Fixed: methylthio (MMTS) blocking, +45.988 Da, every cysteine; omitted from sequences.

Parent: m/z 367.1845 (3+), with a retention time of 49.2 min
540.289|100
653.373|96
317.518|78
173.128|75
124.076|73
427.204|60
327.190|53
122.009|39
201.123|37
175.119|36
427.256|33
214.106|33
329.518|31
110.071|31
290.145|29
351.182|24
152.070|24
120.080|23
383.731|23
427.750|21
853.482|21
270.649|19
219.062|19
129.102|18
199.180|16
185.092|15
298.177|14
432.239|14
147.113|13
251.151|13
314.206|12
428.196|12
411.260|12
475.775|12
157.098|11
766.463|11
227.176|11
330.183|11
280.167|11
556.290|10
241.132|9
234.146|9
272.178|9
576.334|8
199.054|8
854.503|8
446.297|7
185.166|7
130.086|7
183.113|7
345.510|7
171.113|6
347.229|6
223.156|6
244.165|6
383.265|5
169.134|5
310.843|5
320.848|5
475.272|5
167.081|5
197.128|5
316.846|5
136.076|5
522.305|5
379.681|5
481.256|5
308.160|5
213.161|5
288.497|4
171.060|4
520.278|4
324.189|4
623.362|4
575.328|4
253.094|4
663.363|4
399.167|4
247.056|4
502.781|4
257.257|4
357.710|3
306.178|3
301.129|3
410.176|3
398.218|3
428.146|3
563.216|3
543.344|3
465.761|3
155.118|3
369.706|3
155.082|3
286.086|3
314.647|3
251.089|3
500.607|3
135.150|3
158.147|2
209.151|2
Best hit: CPSIILHDR
Match probability: 99%
Molecular formula: C46H78N14O13S2 | Calculated mass: 1098.5314 Da | Mass error: +0.2 ppm | Share of listed intensity explained: 62% | Neutral mass: 1098.532 Da
Fragment matches:
- 110.071: H immonium
- 122.009: a1+
- 157.098: int PS-CO
- 167.081: int PS-H2O
- 173.128: int SI-CO
- 175.119: y1+
- 183.113: int SI-H2O
- 185.092: int PS
- 199.180: int II-CO
- 201.123: int SI
- 214.106: y3++
- 219.062: a2+
- 223.156: int LH-CO
- 227.176: int II
- 247.056: b2+
- 251.151: int LH
- 253.094: int HD
- 270.649: y4++
- 280.167: int PSI-H2O
- 290.145: y2+
- 298.177: int PSI
- 314.206: int SII
- 317.518: y8+++
- 327.190: y5++
- 383.731: y6++
- 410.176: y3-NH3+
- 411.260: int PSII
- 427.204: y3+
- 475.775: y8++
- 540.289: y4+
- 653.373: y5+
- 766.463: y6+
- 853.482: y7+

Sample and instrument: This sample is of Rattus norvegicus origin. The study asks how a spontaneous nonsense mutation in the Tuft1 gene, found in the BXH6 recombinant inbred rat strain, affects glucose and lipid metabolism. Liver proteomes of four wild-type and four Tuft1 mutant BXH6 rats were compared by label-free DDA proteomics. Sample conditions: strain: BXH6 recombinant inbred; material: liver; genotype: Tuft1 nonsense mutant. Proteins were cut into peptides with trypsin. Measured on Orbitrap Exploris 480 (HCD).